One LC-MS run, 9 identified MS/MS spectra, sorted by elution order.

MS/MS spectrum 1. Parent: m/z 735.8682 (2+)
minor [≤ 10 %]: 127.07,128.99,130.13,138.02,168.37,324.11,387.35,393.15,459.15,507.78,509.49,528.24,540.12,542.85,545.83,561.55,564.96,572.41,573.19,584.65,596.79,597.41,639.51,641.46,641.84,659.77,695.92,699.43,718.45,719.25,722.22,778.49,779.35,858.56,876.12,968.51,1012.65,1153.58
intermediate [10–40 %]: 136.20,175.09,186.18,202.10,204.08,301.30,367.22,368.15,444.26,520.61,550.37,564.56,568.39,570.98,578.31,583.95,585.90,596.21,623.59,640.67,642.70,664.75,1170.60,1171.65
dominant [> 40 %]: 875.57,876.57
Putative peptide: SNVGTHPTTATQTR (90%)
Explained peaks:
175.09 → y1
778.49 → y7
875.57 → y8
1012.65 → y9
1170.60 → y11
585.90 → y11^2
202.10 → b2
301.30 → b3
459.15 → b5
596.21 → b6
387.35 → y3-17
858.56 → y8-17
1153.58 → y11-17
578.31 → b6-18
568.39 → a6

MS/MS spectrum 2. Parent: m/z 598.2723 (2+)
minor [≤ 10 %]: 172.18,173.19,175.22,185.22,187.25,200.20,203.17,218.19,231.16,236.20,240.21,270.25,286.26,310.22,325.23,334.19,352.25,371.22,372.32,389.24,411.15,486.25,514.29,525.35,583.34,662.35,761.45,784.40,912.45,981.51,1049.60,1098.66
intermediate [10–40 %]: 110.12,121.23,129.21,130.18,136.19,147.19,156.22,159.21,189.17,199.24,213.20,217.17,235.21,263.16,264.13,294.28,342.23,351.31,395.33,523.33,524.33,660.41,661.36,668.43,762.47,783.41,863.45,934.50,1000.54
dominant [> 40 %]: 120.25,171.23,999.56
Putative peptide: FDATTHGDGFK (99%)
Explained peaks:
147.19 → y1
294.28 → y2
351.31 → y3
523.33 → y5
660.41 → y6
761.45 → y7
263.16 → b2
1049.60 → b10
129.21 → y1-18
372.32 → y7-18^2
235.21 → a2
110.12 → imm H

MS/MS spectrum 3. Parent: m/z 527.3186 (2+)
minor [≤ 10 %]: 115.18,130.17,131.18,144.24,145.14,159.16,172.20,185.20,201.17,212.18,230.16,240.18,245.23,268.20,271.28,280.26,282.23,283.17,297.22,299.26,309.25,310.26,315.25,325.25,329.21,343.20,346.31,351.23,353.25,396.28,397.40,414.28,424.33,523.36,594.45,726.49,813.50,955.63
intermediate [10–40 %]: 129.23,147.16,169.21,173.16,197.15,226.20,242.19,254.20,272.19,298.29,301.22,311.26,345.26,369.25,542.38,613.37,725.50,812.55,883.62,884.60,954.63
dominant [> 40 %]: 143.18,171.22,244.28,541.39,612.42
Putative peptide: VAASIAPVTPK (99%)
Explained peaks:
147.16 → y1
244.28 → y2
345.26 → y3
541.39 → y5
271.28 → y5^2
612.42 → y6
725.50 → y7
812.55 → y8
883.62 → y9
954.63 → y10
171.22 → b2
242.19 → b3
329.21 → b4
129.23 → y1-18
226.20 → y2-18
523.36 → y5-18
594.45 → y6-18
311.26 → b4-18
424.33 → b5-18
143.18 → a2
301.22 → a4
414.28 → a5
542.38 → y5 iso1
613.37 → y6 iso1
726.49 → y7 iso1
813.50 → y8 iso1
884.60 → y9 iso1
955.63 → y10 iso1

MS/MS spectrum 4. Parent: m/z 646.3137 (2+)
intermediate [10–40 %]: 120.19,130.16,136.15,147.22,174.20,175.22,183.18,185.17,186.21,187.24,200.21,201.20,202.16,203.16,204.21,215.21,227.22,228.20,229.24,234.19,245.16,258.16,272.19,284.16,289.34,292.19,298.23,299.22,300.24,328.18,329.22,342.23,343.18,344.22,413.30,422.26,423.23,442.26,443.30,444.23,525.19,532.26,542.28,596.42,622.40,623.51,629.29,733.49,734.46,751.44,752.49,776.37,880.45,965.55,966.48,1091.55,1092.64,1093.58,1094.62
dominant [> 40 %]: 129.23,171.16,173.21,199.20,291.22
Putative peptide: TPEDVQSIMSGK (99%)
Explained peaks:
147.22 → y1
204.21 → y2
291.22 → y3
422.26 → y4
622.40 → y6
1093.58 → y10
199.20 → b2
328.18 → b3
443.30 → b4
542.28 → b5
129.23 → y1-18
171.16 → a2
300.24 → a3

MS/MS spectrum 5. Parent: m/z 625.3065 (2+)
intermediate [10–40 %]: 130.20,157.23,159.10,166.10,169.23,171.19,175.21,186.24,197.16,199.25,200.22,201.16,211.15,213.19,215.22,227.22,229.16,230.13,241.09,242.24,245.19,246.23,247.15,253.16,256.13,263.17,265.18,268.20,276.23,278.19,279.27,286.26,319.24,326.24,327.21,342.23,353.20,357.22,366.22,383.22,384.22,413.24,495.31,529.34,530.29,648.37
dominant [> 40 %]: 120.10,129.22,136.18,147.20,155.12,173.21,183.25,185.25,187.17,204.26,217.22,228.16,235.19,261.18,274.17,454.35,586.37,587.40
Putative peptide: DGTYNIGPLDGK (99%)
Explained peaks:
147.20 → y1
204.26 → y2
319.24 → y3
529.34 → y5
586.37 → y6
173.21 → b2
274.17 → b3
129.22 → y1-18
155.12 → b2-18
256.13 → b3-18
136.18 → imm Y

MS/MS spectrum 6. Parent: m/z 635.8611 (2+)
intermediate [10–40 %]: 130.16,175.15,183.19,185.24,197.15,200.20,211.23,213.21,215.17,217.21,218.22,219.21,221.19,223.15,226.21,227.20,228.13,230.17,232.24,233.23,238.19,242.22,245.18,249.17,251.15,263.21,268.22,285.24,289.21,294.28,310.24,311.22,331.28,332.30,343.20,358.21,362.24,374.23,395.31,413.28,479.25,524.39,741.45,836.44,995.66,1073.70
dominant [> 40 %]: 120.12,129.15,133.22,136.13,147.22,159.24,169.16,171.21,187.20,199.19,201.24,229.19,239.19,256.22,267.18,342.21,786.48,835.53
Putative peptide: HELVFNSIIAK (90%)
Explained peaks:
147.22 → y1
218.22 → y2
331.28 → y3
267.18 → b2
479.25 → b4
129.15 → y1-18
249.17 → b2-18
362.24 → b3-18
239.19 → a2
120.12 → imm F

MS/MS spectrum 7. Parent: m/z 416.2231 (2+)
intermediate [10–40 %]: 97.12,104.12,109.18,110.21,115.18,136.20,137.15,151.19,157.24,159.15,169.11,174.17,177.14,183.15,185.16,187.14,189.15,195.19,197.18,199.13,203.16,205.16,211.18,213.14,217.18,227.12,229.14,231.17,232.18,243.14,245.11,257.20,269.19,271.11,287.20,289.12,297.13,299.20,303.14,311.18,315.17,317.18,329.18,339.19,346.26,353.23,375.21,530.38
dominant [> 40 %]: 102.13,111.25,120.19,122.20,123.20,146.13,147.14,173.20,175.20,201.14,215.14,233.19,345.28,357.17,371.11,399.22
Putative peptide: [Acetyl]-MEAILGR (90%)
Explained peaks:
175.20 → y1
232.18 → y2
345.28 → y3
303.14 → b2
146.13 → a1
104.12 → imm M

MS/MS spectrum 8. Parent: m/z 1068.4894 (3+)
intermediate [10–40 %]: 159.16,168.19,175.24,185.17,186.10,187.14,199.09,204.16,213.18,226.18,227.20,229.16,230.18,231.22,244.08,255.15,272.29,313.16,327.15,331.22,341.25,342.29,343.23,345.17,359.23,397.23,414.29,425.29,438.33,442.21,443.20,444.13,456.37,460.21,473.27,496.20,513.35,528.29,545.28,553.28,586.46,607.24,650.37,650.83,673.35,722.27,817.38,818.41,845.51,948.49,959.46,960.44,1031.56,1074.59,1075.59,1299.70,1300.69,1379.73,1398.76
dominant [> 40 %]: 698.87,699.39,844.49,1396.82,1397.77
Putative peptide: DNTEFDLLTVNETSVEPPQDDGNSLNSPR (99%)
Explained peaks:
175.24 → y1
272.29 → y2
359.23 → y3
473.27 → y4
586.46 → y5
673.35 → y6
844.49 → y8
959.46 → y9
1074.59 → y10
1299.70 → y12
650.37 → y12^2
1396.82 → y13
698.87 → y13^2
230.18 → b2
331.22 → b3
460.21 → b4
607.24 → b5
722.27 → b6
948.49 → b8
341.25 → y3-18
1379.73 → y13-17
213.18 → b2-17
313.16 → b3-18
442.21 → b4-18
443.20 → b4-17
817.38 → b7-18
818.41 → b7-17
1031.56 → b9-18
845.51 → y8 iso1
960.44 → y9 iso1
1300.69 → y12 iso1
1397.77 → y13 iso1

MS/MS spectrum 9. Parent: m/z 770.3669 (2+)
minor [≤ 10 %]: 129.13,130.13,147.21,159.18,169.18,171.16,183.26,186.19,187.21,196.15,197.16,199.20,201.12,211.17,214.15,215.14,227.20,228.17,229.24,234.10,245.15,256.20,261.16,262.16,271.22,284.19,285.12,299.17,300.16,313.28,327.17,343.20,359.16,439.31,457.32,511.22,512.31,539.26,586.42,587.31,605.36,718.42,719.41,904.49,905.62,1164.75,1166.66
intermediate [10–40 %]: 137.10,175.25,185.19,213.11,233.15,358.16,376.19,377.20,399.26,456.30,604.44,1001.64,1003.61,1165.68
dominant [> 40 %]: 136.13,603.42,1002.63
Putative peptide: DPYYPWDFPALR (99%)
Explained peaks:
175.25 → y1
456.30 → y4
603.42 → y5
718.42 → y6
904.49 → y7
1001.64 → y8
1164.75 → y9
213.11 → b2
376.19 → b3
539.26 → b4
271.22 → y2-17
439.31 → y4-17
586.42 → y5-17
358.16 → b3-18
185.19 → a2
511.22 → a4
136.13 → imm Y
159.18 → imm W

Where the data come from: The material is from Apis mellifera. Cleavage enzyme: trypsin. Mass spectrometer Orbitrap Exploris 240, fragmentation HCD. Expect fragment mass errors of up to 0.5 m/z.